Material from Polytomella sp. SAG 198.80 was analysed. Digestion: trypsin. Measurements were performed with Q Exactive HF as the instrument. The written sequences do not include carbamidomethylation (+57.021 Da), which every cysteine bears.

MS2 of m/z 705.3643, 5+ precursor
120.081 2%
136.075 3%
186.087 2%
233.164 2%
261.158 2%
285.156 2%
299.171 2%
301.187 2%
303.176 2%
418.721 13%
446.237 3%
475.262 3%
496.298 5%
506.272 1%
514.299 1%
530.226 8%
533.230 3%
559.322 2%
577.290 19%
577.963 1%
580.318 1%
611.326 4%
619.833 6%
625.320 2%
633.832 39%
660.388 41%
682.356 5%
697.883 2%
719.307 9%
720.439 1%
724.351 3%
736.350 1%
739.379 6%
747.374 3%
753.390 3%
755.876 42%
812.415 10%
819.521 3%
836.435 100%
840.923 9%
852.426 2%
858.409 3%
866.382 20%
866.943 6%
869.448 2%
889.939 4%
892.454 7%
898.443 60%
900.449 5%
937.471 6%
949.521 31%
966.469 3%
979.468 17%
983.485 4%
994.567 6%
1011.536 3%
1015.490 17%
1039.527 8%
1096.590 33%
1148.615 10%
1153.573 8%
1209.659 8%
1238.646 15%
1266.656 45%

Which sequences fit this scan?
VLREEQHFNLPM(+15.99)LGDYAVGQLFLPQDAHLR, secure, 99%

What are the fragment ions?
496.298 y(4)
611.326 y(5)
739.379 y(6)
836.435 y(7)
418.721 y(7)^2+
949.521 y(8)
475.262 y(8)^2+
1096.590 y(9)
1209.659 y(10)
697.883 y(12)^2+
892.454 b(7)
1039.527 b(8)
1153.573 b(9)
577.290 b(9)^2+
1266.656 b(10)
633.832 b(10)^2+
682.356 b(11)^2+
755.876 b(12)^2+
812.415 b(13)^2+
840.923 b(14)^2+
898.443 b(15)^2+
1015.490 b(17)^2+
625.320 b(10)-NH3^2+
889.939 b(15)-NH3^2+
1011.536 a(8)
186.087 internal GQ
233.164 internal LF-CO
261.158 internal LF
285.156 internal VGQ
299.171 internal GQL
446.237 internal GQLF
530.226 internal PM(+15.99)LGD
120.081 F immonium
136.075 Y immonium

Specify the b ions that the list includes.
b7, b8, b9, b10, b11, b12, b13, b14, b15 and b17.

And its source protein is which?
Glutamine amidotransferase type-2 domain-containing protein (PPAR00522_LOCUS19650, A0A7S0VRE8, Polytomella parva), residues 148 to 177 (other genes whose proteins hold it: 2).